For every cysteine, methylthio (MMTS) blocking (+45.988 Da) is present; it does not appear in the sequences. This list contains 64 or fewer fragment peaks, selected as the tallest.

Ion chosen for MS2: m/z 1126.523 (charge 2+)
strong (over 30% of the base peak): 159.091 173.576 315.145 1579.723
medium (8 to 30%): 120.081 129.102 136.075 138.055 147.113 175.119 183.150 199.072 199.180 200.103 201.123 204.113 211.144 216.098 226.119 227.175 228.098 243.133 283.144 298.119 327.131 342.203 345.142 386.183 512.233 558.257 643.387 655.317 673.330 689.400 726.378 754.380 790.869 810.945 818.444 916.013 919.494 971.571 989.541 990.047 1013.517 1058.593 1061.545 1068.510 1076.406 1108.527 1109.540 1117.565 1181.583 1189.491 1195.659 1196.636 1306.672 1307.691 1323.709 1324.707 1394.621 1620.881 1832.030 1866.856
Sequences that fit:
- WQASSLPADDLCTENAIMLK (confidence 90%)
Mods: only the fixed ones; Backbone bonds with an ion: 8 of 19; Source protein: Cytoplasmic dynein 1 heavy chain 1 (Dync1h1, Q9JHU4); Taxon: Mus musculus; Measured neutral mass: 2251.031 Da; Stretches of unproven order: W1-Q2, S4-L6, P7-D10, L11-C12, N15-L19
Peaks accounted for: 129.102 is y1-H2O; 147.113 is y1; 159.091 is immonium W; 298.119 is b2-NH3; 315.145 is b2; 327.131 is internal TEN-H2O; 345.142 is internal TEN; 386.183 is b3; 512.233 is internal PADDL; 655.317 is b6-H2O; 673.330 is b6; 689.400 is y6; 818.444 is y7; 919.494 is y8; 1181.583 is y10; 1394.621 is y12-NH3; 1579.723 is y14; 1866.856 is y17

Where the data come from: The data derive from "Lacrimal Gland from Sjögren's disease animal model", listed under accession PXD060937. Source organism: Mus musculus. Recorded for this sample: material: lacrimal gland; strain: BALB/c; health: healthy control; time: 38 weeks of age; extract: urea lysate, S-Trap tryptic digest. Proteolytic enzyme: trypsin. The spectra come from Orbitrap Fusion ETD, and fragmentation was by HCD.